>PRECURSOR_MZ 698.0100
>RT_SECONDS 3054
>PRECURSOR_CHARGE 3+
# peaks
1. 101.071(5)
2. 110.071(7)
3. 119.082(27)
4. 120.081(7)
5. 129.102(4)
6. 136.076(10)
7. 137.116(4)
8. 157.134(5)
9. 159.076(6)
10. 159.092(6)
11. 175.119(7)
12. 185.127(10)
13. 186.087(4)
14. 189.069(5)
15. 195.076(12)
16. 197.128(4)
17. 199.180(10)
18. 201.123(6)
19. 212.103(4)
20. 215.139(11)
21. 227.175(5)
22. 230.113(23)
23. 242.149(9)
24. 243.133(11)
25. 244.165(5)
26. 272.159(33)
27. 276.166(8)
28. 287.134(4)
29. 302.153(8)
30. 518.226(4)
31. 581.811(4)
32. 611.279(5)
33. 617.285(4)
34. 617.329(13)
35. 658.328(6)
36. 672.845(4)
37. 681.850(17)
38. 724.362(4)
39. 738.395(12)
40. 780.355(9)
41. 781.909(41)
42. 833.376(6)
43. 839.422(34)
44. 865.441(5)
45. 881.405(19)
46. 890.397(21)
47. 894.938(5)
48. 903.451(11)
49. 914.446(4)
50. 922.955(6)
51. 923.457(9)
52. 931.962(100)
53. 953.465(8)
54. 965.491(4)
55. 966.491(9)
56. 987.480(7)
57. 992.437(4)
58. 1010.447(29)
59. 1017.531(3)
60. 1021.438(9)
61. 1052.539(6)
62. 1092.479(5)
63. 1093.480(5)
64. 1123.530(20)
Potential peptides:
1. TQGQDSLEAQLSSLESSRR [99%]
Modifications: none | Formula: C83H142N28O35 | Calculated mass: 2091.0192 Da | Bonds covered: 9 of 18 | Protein match: Histone-lysine N-methyltransferase 2A (KMT2A, Q03164) | Position in protein: 2791-2809 | Observed mass: 2091.008 Da
Assigned peaks:
Q immonium	101.07
y1	175.12
int(QG)	186.09
int(SL)	201.12
b2-H2O	212.10
int(LE-CO)	215.14
b2	230.11
int(QL)	242.15
int(LE)	243.13
b3	287.13
y10++	581.81
y11++	617.33
y12-H2O++	672.85
y12++	681.85
y13++	738.40
y14++	781.91
y15++	839.42
y16-NH3++	894.94
y16++	903.45
y17-H2O++	922.96
y17-NH3++	923.46
y17++	931.96
y18-NH3++	987.48
y9-NH3	1017.53

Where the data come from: Derived from Homo sapiens. Experimental condition: strain: HEK293; material: cells; extract: total proteome; method: SILAC labelling; fraction: 08. Protease for the digest: trypsin. The method of fragmentation was HCD.